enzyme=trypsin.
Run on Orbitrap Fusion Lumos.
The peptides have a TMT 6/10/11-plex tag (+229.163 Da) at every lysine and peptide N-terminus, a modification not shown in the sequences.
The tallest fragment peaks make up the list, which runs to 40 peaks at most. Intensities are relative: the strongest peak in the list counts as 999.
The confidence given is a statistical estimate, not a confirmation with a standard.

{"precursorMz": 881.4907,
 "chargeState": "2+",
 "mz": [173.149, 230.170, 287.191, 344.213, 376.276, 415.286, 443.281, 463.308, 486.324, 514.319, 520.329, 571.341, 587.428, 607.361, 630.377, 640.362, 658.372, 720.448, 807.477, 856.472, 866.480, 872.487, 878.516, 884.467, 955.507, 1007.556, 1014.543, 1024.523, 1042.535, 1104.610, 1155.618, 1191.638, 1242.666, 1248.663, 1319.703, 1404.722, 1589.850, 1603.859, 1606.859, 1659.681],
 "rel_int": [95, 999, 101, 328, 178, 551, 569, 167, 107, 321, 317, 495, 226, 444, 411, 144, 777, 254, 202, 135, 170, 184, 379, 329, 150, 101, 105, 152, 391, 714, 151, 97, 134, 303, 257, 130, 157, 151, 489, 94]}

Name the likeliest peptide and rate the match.
GGVAGSPEASISGSK
Conf.: 0.99

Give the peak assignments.
cleaved tag = 230.170 | b1 = 287.191 | b2 = 344.213 | y1 = 376.276 | a3 = 415.286 | b3 = 443.281 | y2 = 463.308 | a4 = 486.324 | b4 = 514.319 | y3 = 520.329 | b5 = 571.341 | y4 = 607.361 | a6 = 630.377 | b6-H2O = 640.362 | b6 = 658.372 | y5 = 720.448 | y6 = 807.477 | a8 = 856.472 | p-H2O++ = 872.487 | y7 = 878.516 | b8 = 884.467 | b9 = 955.507 | y8 = 1007.556 | a10 = 1014.543 | b10-H2O = 1024.523 | b10 = 1042.535 | y9 = 1104.610 | b11 = 1155.618 | y10 = 1191.638 | y11 = 1248.663 | y12 = 1319.703

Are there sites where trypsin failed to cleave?
Zero missed sites.

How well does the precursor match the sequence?
The error is -0.3 ppm relative to the theoretical m/z of 881.4910.

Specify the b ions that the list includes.
b1, b2, b3, b4, b5, b6, b8, b9, b10 and b11.

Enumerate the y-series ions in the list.
y1, y2, y3, y4, y5, y6, y7, y8, y9, y10, y11 and y12.